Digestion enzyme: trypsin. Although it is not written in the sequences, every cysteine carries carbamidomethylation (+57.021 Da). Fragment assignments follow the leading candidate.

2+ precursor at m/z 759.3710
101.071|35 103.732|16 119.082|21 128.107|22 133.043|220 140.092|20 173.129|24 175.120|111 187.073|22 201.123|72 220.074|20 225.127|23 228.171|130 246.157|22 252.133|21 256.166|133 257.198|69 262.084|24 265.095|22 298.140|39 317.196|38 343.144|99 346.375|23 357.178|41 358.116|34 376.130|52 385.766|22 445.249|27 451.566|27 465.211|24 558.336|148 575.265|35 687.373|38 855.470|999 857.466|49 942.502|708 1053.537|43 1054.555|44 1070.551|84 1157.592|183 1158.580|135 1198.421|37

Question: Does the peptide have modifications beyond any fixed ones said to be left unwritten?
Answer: Negative.

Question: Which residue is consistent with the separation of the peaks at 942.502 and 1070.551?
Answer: The interval measures 128.049 and matches glutamine (Q), residue mass 128.059.

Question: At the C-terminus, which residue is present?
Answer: R = arginine.

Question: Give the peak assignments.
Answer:
- 175.12: y1+ +R
- 246.16: y2+ +A
- 317.20: y3+ +A
- 445.25: y4+ +Q
- 558.34: y5+ +L
- 687.37: y6+ +E
- 855.47: y8+ +PA
- 942.50: y9+ +S
- 1070.55: y10+ +Q
- 1157.59: y11+ +S
- 201.12: b2+ +VT
- 1053.54: y10-NH3+
- 343.14: b3-H2O+
- 173.13: a2+
- 262.08: int. TC
- 298.14: int. PAE
- 358.12: int. CSQ-H2O
- 376.13: int. CSQ
- 101.07: imm. Q
- 133.04: imm. C(cam)

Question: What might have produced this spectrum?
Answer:
  VTCSQSPAELQAAR (near certain, 99%)